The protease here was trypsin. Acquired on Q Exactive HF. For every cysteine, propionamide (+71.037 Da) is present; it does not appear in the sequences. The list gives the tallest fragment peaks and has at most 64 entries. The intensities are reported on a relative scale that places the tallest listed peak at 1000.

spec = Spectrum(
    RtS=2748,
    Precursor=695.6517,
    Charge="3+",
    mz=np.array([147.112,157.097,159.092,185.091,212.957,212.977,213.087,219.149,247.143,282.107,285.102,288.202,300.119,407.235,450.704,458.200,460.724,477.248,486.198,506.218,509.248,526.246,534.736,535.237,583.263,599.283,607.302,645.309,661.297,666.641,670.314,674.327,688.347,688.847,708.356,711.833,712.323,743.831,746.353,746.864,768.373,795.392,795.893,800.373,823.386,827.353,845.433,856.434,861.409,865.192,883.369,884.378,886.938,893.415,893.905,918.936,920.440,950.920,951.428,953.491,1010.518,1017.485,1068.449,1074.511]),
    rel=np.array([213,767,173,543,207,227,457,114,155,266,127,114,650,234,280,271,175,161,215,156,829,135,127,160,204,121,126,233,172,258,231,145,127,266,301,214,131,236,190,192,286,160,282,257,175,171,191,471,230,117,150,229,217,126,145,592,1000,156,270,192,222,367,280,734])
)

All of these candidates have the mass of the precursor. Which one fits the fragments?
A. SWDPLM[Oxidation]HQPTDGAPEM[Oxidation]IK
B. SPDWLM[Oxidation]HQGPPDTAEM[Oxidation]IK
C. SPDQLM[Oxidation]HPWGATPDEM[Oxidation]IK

The peptide is SPDWLM[Oxidation]HQGPPDTAEM[Oxidation]IK (B). Matched b and y ions by option: 10 for A, 24 for B and 9 for C.

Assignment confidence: 99%
Identified fragments: y1 = 147.112 | a2 = 157.097 | W immonium = 159.092 | b2 = 185.091 | internal PD = 213.087 | b3-18 = 282.107 | internal M[Oxidation]H = 285.102 | b3 = 300.119 | y3 = 407.235 | a4 = 458.200 | y8^2 = 460.724 | y9-64^2 = 477.248 | b4 = 486.198 | b8^2 = 506.218 | y9^2 = 509.248 | internal LM[Oxidation]HQ = 526.246 | b9^2 = 534.736 | b9^2+i = 535.237 | b10^2 = 583.263 | b5 = 599.283 | y5 = 607.302 | y17^3 = 666.641 | y12^2 = 670.314 | y6 = 708.356 | y13-64^2 = 711.833 | y13^2 = 743.831 | y14-64^2 = 768.373 | y14^2 = 800.373 | y7 = 823.386 | y8-64 = 856.434 | b7 = 883.369 | y15^2 = 893.415 | y16-64^2 = 918.936 | y8 = 920.440 | y16^2 = 950.920 | y16^2+i = 951.428 | y9-64 = 953.491 | y10-64 = 1010.518 | y9 = 1017.485 | b9 = 1068.449 | y10 = 1074.511